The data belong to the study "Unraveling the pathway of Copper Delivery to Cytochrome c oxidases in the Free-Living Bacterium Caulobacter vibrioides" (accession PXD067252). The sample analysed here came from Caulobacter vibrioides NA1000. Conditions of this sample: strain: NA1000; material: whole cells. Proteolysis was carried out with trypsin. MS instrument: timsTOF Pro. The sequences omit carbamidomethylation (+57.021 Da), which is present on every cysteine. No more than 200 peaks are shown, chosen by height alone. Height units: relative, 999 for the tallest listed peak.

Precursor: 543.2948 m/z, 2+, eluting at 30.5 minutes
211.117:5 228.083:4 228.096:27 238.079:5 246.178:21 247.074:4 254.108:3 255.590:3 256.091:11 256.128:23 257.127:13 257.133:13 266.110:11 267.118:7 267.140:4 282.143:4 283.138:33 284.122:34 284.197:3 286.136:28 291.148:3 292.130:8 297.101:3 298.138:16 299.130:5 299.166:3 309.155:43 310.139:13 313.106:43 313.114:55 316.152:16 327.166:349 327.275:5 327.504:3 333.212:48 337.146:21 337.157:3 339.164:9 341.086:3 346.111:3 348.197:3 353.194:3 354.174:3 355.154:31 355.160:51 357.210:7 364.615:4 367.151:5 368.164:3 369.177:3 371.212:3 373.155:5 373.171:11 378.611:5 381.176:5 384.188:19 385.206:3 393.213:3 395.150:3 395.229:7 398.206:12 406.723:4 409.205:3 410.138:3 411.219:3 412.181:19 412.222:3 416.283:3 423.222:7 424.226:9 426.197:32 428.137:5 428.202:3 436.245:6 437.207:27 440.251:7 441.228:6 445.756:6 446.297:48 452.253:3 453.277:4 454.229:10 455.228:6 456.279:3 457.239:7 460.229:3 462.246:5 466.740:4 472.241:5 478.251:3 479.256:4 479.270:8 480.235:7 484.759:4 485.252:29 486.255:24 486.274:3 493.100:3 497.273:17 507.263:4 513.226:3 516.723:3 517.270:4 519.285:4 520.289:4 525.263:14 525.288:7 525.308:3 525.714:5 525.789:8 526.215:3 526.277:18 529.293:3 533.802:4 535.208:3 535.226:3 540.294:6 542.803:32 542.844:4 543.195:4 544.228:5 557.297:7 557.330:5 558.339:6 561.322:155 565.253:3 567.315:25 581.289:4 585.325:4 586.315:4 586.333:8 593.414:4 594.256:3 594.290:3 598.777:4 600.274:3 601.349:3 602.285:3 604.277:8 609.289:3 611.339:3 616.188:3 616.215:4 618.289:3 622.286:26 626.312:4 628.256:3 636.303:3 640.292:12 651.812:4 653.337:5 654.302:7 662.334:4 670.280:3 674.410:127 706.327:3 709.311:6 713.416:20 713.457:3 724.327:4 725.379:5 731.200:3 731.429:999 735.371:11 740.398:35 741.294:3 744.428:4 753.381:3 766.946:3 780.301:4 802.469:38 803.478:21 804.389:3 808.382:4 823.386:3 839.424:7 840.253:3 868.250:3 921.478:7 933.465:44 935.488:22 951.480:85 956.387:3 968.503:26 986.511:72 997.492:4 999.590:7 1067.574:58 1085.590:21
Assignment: VN[-17.0265]SAGLDLSVK
Match confidence: moderate
Measured neutral mass: 1084.575 Da
Annotated peaks: y(7) at 731.429, a(4) at 327.166, y(5) at 561.322, y(6) at 674.410, y(10) at 986.511, N[-17.0265]SAG internal at 313.114, b(4) at 355.160, y(3) at 333.212, y(4) at 446.297, y(8) at 802.469, b(3) at 284.122, y(10)-NH3++ at 485.252, GLD internal at 286.136, b(7)-H2O at 622.286, y(10)-H2O at 968.503, a(3) at 256.128, y(8) iso1 at 803.478, b(4)-H2O at 337.146, y(2) at 246.178, y(7)-H2O at 713.416, b(5) at 412.181, a(5) at 384.188, a(6) at 497.273, DLS internal at 316.152, DLS-H2O internal at 298.138, b(6) at 525.263, b(7) at 640.292, N[-17.0265]SA internal at 256.091, b(3)-H2O at 266.110, b(8)-H2O at 735.371, b(10)-H2O at 921.478, y(7)-H2O++ at 357.210, y(9)-H2O++ at 436.245, a(8) at 725.379, N[-17.0265]SA-H2O internal at 238.079, b(6)-H2O at 507.263, y(10)-H2O++ at 484.759, b(5)-NH3 at 395.150, b(8) at 753.381, b(9)-NH3 at 823.386